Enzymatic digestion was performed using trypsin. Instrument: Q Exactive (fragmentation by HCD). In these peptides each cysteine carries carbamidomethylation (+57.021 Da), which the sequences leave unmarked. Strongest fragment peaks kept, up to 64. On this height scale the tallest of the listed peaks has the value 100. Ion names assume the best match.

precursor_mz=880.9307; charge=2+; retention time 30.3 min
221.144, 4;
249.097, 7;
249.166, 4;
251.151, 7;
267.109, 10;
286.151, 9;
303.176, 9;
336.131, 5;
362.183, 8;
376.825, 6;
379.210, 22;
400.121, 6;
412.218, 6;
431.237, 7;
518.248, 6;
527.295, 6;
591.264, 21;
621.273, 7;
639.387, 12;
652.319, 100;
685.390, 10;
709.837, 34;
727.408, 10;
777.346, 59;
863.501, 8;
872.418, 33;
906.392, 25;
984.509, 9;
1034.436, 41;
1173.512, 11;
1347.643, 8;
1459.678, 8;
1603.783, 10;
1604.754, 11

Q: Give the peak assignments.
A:
303.18: y2
431.24: y3
591.26: y4
777.35: y5
906.39: y6
1034.44: y7
652.32: y9++
709.84: y10++
727.41: b6
984.51: b8
286.15: y2-NH3
1173.51: y8-NH3
872.42: p-NH3++
527.30: internal LRQE

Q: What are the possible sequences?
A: KVDDLRQEWCQQR, 99%

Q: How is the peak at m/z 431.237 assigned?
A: The annotation at m/z 431.237 is y3, which stands for the last 3 residues (QQR), charge 1+.

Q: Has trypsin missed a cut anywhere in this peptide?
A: Cleavage was missed after K1 and R6, for a total of 2.